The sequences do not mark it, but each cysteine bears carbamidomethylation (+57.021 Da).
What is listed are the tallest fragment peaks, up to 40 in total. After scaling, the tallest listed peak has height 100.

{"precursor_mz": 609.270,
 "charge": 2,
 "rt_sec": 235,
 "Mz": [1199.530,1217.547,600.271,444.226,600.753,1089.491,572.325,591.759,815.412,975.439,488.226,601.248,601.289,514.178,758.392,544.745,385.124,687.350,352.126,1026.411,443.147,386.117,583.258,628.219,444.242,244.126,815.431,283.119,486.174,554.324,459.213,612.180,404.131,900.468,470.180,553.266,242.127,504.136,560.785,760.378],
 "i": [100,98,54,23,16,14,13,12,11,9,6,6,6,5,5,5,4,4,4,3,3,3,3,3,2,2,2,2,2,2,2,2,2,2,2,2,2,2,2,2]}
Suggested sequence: QNCGADKPGDR (prob. 99%)
Calculated monoisotopic mass: 1216.5255 Da
Intensity explained: 57%
Cleavages seen: 7 of 10
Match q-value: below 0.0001
Measured neutral mass: 1216.525 Da
Residues the ladder does not order: P8-R11
Ions assigned: y4 at 444.23, y5 +K at 572.33, y6 +D at 687.35, y7 +A at 758.39, y8 +G at 815.41, y9 +C at 975.44, y9^2 at 488.23, y10 +N at 1089.49, b3-17 at 386.12, b5-17 at 514.18, b6-18 at 628.22, b10-17 at 1026.41, parent-18^2 at 600.27, parent at 1217.55, int(CGAD) at 404.13

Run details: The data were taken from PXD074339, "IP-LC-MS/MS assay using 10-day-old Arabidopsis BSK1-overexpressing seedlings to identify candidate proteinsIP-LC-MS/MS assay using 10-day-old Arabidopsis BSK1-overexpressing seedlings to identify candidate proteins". Sample origin: Arabidopsis thaliana. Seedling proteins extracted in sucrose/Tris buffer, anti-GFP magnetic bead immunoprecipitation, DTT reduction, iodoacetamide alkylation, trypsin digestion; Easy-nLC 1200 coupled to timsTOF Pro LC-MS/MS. Conditions of this sample: material: seedlings; time: 10 days; extract: anti-GFP immunoprecipitation. Proteolysis was carried out with trypsin. Fragment spectra were generated by CID and measured on timsTOF Pro.